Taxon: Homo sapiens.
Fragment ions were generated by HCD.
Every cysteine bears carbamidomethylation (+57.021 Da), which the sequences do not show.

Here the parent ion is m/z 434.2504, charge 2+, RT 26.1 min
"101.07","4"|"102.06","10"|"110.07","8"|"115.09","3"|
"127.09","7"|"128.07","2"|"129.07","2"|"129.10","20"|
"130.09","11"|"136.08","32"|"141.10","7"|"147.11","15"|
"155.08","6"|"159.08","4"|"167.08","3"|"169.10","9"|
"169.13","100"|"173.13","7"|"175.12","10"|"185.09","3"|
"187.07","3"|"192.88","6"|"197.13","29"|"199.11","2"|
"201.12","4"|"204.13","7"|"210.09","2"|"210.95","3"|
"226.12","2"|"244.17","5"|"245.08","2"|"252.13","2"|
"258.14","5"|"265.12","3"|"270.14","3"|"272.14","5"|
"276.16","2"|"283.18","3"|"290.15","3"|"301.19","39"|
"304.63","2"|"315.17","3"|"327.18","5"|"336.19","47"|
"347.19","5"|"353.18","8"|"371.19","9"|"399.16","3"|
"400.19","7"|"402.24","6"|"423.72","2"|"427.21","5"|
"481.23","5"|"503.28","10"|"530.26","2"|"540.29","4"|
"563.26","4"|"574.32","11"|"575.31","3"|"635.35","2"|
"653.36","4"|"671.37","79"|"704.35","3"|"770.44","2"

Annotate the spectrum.
  147.11 y_1+ +K
  204.13 y_2+ +G
  301.19 y_3+ +P
  402.24 y_4+ +T
  503.28 y_5+ +T
  574.32 y_6+ +A
  671.37 y_7+ +P
  336.19 y_7++
  770.44 y_8+ +V
  197.13 b_2+ +PV
  129.10 y_1-H2O+
  130.09 y_1-NH3+
  283.18 y_3-H2O+
  653.36 y_7-H2O+
  327.18 y_7-H2O++
  169.13 a_2+
  127.09 internal PG-CO
  141.10 internal PA-CO
  155.08 internal PG
  169.10 internal PA
  199.11 internal TP
  252.13 internal PAT-H2O
  270.14 internal PAT
  371.19 internal PATT

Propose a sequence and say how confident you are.
PVPATTPGK
P(correct): 0.99

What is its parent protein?
Unconventional myosin-Vb (MYO5B, Q9ULV0), residues 598 to 606.

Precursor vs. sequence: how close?
The calculated m/z is 434.2504, so the error is +0.1 ppm.